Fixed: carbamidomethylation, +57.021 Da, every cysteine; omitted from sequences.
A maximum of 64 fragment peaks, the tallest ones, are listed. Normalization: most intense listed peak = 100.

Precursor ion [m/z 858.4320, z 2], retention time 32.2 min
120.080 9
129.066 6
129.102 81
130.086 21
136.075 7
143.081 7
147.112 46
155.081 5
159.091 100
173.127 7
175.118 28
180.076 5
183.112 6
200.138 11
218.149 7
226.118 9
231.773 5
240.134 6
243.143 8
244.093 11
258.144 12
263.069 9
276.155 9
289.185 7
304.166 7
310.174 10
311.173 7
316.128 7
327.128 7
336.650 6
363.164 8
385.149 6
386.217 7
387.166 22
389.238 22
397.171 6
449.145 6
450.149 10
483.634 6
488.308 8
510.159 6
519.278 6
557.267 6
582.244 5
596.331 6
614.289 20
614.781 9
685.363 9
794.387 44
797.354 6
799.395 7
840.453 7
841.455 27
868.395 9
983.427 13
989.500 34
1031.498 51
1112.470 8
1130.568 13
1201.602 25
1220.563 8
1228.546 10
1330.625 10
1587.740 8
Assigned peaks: imm(W) at 159.09 | y1-H2O+ at 129.10 | y9+ at 1031.50 | y1+ at 147.11 | y14++ at 794.39 | y11+ at 1201.60 | y3+ at 389.24 | int(AWE) at 387.17 | y1-NH3+ at 130.09 | y10+ at 1130.57 | y2-H2O+ at 258.14 | b2+ at 200.14 | int(NE) at 244.09 | b11+ at 1228.55 | y2+ at 276.16 | b11++ at 614.78 | b6+ at 685.36 | y4+ at 488.31 | int(WE) at 316.13 | b3+ at 386.22 | y10-NH3++ at 557.27 | b2-NH3+ at 183.11
Rank 1: KAWEAVGNENEVLEK (high)
PTMs: none | Formula: C75H118N20O26 | Calculated mass: 1714.8526 Da | Matched intensity: 58% | Taxon: Phaeodactylum tricornutum | Neutral mass: 1714.849 Da

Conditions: This sample is of Phaeodactylum tricornutum origin. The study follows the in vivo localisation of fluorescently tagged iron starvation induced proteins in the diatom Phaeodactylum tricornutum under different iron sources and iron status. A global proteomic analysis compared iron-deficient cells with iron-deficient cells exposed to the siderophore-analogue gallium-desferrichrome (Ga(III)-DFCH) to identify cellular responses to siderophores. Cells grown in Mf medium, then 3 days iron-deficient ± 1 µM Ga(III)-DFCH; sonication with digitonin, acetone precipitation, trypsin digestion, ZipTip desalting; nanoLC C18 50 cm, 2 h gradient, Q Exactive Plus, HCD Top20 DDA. Sample conditions: material: cells. Digest: trypsin. Acquisition was done on Q Exactive Plus.